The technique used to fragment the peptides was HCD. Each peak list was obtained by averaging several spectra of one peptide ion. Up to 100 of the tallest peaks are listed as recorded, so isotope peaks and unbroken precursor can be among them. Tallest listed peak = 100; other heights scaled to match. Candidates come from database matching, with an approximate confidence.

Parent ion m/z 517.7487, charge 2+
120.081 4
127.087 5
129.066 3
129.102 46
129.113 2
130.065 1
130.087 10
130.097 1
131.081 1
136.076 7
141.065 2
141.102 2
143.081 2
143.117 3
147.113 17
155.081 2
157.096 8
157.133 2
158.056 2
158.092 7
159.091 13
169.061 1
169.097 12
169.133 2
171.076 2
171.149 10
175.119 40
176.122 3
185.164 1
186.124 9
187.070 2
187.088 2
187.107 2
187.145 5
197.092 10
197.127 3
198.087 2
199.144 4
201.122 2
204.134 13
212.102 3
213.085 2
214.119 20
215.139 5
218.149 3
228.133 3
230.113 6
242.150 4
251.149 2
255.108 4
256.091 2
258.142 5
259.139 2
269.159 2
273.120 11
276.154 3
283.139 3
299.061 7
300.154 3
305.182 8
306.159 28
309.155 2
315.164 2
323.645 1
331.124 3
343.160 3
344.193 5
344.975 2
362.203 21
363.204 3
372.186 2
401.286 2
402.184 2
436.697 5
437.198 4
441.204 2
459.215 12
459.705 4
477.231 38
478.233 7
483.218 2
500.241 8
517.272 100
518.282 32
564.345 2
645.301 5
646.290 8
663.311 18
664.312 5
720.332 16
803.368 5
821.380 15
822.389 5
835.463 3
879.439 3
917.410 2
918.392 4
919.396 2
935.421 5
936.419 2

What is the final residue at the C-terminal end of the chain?
K, that is, lysine.

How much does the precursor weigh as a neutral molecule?
1033.483 Da, which is the difference m/z − 1.00728 multiplied by 2.

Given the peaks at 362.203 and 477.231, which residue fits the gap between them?
They sit 115.028 apart, and that matches asparagine (N) with deamidation (residue mass 115.027).

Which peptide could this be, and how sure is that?
VNTGWN(+0.98)GTGK, almost certain

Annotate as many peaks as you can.
129.102 → y(1)-H2O
130.087 → y(1)-NH3
147.113 → y(1)
159.091 → imm(W)
186.124 → a(2)
187.107 → y(2)-NH3
197.092 → b(2)-NH3
204.134 → y(2)
214.119 → b(2)
230.113 → y(5)-H2O²⁺
255.108 → int NTG-H2O
273.120 → int NTG
305.182 → y(3)
315.164 → b(3)
323.645 → y(6)-NH3²⁺
331.124 → int N(+0.98)GTG
344.193 → y(4)-H2O
362.203 → y(4)
363.204 → y(4) iso1
372.186 → b(4)
402.184 → y(8)-H2O²⁺
459.215 → y(5)-H2O
459.705 → y(9)-NH3²⁺
477.231 → y(5)
478.233 → y(5) iso1
645.301 → y(6)-H2O
663.311 → y(6)
664.312 → y(6) iso1
720.332 → y(7)
803.368 → y(8)-H2O
821.380 → y(8)
822.389 → y(8) iso1
917.410 → y(9)-H2O
918.392 → y(9)-NH3
919.396 → y(9)-NH3 iso1
935.421 → y(9)
936.419 → y(9) iso1